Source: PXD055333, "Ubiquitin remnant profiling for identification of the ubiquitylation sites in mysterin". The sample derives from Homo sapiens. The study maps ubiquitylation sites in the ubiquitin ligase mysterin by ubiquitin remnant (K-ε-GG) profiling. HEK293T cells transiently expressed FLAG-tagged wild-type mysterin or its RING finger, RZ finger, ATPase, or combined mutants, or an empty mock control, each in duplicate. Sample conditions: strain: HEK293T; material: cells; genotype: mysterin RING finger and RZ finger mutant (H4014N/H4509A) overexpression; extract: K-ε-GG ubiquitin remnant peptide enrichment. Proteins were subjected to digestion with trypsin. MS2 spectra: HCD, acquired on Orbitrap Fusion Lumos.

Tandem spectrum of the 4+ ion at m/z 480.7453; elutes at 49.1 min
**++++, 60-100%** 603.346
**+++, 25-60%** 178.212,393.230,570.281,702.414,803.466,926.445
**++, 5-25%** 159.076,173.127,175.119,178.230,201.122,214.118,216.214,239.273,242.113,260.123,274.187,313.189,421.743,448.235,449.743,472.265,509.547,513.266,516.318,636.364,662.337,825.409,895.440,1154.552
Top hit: MNRPAPVEVTYK[GG]NMR (firm, 99%)
Precursor mass error: +0.8 ppm
Intensity explained: 23%
Cleavages seen: 7 of 14
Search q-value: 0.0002
Protein match: Protein tyrosine phosphatase type IVA 1 (PTP4A1, Q93096)
Location: 4-18
Protein's organism: Homo sapiens
Neutral mass: 1918.952 Da
Residues the ladder does not order: M1-A5, P6-V7, K12-M14
Peaks accounted for:
* 175.119 = y(1) +R
* 662.337 = y(4) +K[GG]NM
* 825.409 = y(5) +Y
* 926.445 = y(6) +T
* 513.266 = y(7)++ +V
* 1154.552 = y(8) +E
* 570.281 = b(5)
* 895.440 = b(8) +PVE
* 448.235 = b(8)++